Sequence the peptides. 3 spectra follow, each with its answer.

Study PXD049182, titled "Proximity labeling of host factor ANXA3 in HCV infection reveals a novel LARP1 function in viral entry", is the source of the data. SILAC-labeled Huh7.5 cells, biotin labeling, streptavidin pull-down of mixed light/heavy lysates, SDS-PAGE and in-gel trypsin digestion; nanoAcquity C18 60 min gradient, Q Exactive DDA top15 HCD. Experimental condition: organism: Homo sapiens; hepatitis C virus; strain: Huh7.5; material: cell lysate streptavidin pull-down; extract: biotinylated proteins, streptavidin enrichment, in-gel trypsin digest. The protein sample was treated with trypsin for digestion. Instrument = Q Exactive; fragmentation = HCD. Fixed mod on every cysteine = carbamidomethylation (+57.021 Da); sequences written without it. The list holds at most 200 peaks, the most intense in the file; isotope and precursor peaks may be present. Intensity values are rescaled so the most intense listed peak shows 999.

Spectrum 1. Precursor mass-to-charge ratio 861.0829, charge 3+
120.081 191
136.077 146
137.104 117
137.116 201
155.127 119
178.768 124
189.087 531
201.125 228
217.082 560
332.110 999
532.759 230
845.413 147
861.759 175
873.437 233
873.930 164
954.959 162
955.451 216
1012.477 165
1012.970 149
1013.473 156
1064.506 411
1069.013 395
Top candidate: SEDLLDYGPFR(+10)DVPAYSQDTFK(+8), probability 0.90
Protein: Dolichyl-diphosphooligosaccharide--protein glycosyltransferase subunit 1 (RPN1, P04843)
Fragment ions: 155.13 y1 +K(+8), 1064.51 y9, 532.76 y9^2, 873.44 y15^2, 954.96 y16^2 +Y, 1012.48 y17^2 +D, 1069.01 y18^2 +L, 217.08 b2 +SE, 332.11 b3 +D, 137.12 y1-18, 189.09 a2, 120.08 imm(F), 136.08 imm(Y), 1012.97 y17^2 13C, 1013.47 y17^2 13C2

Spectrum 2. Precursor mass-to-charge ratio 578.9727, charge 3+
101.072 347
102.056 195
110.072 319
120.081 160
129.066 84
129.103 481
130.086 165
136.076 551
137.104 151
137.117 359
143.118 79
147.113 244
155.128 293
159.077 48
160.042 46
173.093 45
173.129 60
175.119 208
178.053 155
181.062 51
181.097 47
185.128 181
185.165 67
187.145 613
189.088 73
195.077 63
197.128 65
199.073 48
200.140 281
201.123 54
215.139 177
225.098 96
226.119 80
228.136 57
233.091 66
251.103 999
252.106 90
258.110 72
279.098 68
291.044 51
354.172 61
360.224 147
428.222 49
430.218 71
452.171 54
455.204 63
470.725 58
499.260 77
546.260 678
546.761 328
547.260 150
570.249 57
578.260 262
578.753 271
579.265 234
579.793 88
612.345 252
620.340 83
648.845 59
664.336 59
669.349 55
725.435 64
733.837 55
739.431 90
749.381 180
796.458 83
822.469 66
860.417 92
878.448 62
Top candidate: TLSHPQQM(ox)ALLDQTK(+8), probability 0.90
Protein: Talin-1 (TLN1, Q9Y490)
Fragment ions: 155.13 y1 +K(+8), 499.26 y4 +DQT, 612.35 y5 +L, 725.44 y6 +L, 796.46 y7 +A, 648.85 y11^2, 215.14 b2 +TL, 664.34 b6, 137.12 y1-18, 197.13 b2-18, 187.15 a2, 101.07 imm(Q), 110.07 imm(H)

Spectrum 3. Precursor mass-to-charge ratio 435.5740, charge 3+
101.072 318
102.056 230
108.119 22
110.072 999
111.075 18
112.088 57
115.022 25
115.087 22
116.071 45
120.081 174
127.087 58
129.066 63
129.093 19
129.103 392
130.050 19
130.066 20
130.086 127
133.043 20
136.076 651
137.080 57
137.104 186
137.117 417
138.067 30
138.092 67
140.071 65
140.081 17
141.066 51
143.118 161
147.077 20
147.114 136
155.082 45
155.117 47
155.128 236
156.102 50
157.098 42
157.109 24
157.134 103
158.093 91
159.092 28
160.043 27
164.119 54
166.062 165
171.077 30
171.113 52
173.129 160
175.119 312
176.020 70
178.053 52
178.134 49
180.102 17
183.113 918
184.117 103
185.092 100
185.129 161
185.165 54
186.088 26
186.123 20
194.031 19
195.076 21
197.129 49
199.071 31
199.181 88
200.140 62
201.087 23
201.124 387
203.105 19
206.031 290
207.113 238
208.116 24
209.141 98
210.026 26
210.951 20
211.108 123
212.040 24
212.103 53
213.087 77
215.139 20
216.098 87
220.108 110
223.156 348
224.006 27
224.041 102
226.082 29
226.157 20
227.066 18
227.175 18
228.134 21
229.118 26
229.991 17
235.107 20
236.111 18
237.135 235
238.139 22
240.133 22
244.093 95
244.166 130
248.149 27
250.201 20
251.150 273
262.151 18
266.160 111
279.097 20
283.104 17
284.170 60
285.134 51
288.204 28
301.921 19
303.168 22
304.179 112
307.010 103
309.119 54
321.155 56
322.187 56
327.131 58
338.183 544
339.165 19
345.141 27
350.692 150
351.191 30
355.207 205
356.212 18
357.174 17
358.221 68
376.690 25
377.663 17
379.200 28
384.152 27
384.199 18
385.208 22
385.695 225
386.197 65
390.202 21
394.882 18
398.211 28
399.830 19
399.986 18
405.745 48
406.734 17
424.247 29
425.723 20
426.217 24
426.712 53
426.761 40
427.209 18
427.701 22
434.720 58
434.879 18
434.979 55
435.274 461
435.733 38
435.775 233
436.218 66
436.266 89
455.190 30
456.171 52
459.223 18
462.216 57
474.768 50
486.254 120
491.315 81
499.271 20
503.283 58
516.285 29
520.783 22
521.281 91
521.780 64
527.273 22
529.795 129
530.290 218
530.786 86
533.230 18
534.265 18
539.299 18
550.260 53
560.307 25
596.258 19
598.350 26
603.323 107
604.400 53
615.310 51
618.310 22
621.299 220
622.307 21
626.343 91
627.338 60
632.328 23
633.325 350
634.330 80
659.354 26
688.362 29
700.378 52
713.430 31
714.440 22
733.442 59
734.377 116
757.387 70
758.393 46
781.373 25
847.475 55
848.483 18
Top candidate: EVQTNELK(+8)AEK(+8), probability 0.99
Protein: Band 4.1-like protein 2 (EPB41L2, O43491)
Fragment ions: 155.13 y1 +K(+8), 284.17 y2 +E, 355.21 y3 +A, 491.32 y4 +K(+8), 604.40 y5 +L, 733.44 y6 +E, 847.48 y7 +N, 424.25 y7^2, 474.77 y8^2 +T, 229.12 b2 +EV, 357.17 b3 +Q, 137.12 y1-18, 266.16 y2-18, 338.18 y3-17, 358.22 y6-18^2, 529.80 y9-18^2, 530.29 y9-17^2, 211.11 b2-18, 339.17 b3-18, 102.06 a1, 201.12 a2, 101.07 imm(Q), 356.21 y3 13C, 848.48 y7 13C